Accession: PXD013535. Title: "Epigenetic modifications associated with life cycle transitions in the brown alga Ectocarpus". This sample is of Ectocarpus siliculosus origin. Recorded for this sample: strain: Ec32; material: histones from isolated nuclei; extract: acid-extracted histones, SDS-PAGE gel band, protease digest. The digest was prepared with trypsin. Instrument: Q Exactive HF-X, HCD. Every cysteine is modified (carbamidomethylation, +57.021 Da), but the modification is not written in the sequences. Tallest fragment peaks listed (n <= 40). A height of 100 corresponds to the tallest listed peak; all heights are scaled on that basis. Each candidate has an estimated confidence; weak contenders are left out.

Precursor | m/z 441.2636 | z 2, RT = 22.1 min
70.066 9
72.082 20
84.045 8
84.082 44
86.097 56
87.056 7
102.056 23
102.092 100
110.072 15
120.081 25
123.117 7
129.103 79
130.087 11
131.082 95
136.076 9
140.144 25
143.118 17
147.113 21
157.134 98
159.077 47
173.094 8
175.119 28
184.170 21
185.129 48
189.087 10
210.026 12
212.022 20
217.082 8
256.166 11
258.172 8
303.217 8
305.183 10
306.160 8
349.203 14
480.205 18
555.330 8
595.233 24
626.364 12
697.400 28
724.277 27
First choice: ALAAIHGTK
Probability correct: 0.99
Modifications: none; Precursor mass error: -0.5 ppm; Share of listed intensity explained: 43%; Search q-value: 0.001; Species: Ectocarpus siliculosus; Residues whose order the peaks leave open: A1-L2, I5-H6, G7-T8
Peak assignments: 84.082 immonium K-NH3, 86.097 immonium L/I, 110.072 immonium H, 129.103 y1-H2O, 130.087 y1-NH3, 147.113 y1, 157.134 a2, 185.129 b2, 256.166 b3, 305.183 y3, 349.203 y7^2, 555.330 y5, 626.364 y6, 697.400 y7